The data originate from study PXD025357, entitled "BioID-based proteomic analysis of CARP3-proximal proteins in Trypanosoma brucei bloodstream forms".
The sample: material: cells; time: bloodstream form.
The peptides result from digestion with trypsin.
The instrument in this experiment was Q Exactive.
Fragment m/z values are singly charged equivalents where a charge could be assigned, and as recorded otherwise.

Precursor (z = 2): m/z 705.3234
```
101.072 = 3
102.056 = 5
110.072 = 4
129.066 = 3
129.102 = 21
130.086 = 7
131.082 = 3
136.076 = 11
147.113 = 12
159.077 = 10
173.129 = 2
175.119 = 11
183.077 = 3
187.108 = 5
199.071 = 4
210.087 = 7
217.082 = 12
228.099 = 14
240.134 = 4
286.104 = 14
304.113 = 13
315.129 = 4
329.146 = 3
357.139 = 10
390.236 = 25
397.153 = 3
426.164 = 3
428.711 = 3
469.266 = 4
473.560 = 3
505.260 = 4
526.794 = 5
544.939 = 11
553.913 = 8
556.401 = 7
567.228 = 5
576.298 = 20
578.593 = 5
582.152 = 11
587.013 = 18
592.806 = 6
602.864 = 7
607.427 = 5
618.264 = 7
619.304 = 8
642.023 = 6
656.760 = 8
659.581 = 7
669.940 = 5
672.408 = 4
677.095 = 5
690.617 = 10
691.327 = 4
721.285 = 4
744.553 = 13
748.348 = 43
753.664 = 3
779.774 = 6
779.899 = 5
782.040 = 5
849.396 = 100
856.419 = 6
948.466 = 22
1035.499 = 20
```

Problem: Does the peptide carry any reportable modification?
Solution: No modifications to list.

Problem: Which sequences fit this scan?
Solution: ASSESVTGDADGSVK
ID confidence: secure, 99%

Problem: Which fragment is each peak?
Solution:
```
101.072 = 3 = unassigned
102.056 = 5 = E immonium
110.072 = 4 = unassigned
129.066 = 3 = unassigned
129.102 = 21 = y1-H2O
130.086 = 7 = y1-NH3
131.082 = 3 = a2
136.076 = 11 = unassigned
147.113 = 12 = y1
159.077 = 10 = b2
173.129 = 2 = unassigned
175.119 = 11 = unassigned
183.077 = 3 = unassigned
187.108 = 5 = int SV
199.071 = 4 = int SE-H2O
210.087 = 7 = unassigned
217.082 = 12 = int SE
228.099 = 14 = b3-H2O
240.134 = 4 = unassigned
286.104 = 14 = int SSE-H2O
304.113 = 13 = int SSE
315.129 = 4 = unassigned
329.146 = 3 = unassigned
357.139 = 10 = b4-H2O
390.236 = 25 = y4
397.153 = 3 = unassigned
426.164 = 3 = unassigned
428.711 = 3 = unassigned
469.266 = 4 = unassigned
473.560 = 3 = unassigned
505.260 = 4 = y5
526.794 = 5 = unassigned
544.939 = 11 = unassigned
553.913 = 8 = unassigned
556.401 = 7 = unassigned
567.228 = 5 = unassigned
576.298 = 20 = y6
578.593 = 5 = unassigned
582.152 = 11 = unassigned
587.013 = 18 = unassigned
592.806 = 6 = unassigned
602.864 = 7 = unassigned
607.427 = 5 = unassigned
618.264 = 7 = unassigned
619.304 = 8 = unassigned
642.023 = 6 = unassigned
656.760 = 8 = unassigned
659.581 = 7 = unassigned
669.940 = 5 = unassigned
672.408 = 4 = unassigned
677.095 = 5 = unassigned
690.617 = 10 = unassigned
691.327 = 4 = y7
721.285 = 4 = unassigned
744.553 = 13 = unassigned
748.348 = 43 = y8
753.664 = 3 = unassigned
779.774 = 6 = unassigned
779.899 = 5 = unassigned
782.040 = 5 = unassigned
849.396 = 100 = y9
856.419 = 6 = unassigned
948.466 = 22 = y10
1035.499 = 20 = y11
```